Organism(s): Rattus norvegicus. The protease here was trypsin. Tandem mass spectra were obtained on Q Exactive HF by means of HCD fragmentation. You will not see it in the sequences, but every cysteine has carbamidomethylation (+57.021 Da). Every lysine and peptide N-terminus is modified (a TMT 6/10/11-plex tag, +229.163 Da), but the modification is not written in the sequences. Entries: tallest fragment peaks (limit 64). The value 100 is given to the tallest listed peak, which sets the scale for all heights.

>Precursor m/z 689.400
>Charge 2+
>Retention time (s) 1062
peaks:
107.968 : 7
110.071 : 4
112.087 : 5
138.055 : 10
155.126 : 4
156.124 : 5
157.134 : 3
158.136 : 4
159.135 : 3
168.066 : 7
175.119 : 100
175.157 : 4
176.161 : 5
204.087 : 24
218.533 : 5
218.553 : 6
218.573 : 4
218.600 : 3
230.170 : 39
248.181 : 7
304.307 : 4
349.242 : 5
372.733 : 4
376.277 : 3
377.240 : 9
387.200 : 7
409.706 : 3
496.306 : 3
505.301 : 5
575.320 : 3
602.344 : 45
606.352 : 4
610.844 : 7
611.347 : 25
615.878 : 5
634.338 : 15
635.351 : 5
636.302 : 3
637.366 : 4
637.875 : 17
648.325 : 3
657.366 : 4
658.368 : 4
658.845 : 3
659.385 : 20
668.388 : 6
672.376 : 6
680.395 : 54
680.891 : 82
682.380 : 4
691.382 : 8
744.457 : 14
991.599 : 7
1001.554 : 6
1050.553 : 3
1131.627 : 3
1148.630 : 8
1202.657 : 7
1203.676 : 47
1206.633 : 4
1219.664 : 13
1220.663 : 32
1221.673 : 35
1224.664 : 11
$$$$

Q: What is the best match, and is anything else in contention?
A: FQEKPDR
Confidence: 90%

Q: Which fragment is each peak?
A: 112.087 is Imm-R-17, 175.119 is y1, 230.170 is tag ion, 349.242 is a1, 372.733 is y4(2+), 377.240 is b1, 387.200 is y3, 496.306 is b4(2+), 505.301 is b2, 602.344 is b6(2+), 606.352 is a3, 634.338 is b3, 680.395 is precursor-18(2+), 680.891 is precursor-17(2+), 744.457 is y4, 991.599 is b4, 1001.554 is y6, 1203.676 is b6

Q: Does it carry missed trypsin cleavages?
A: Zero.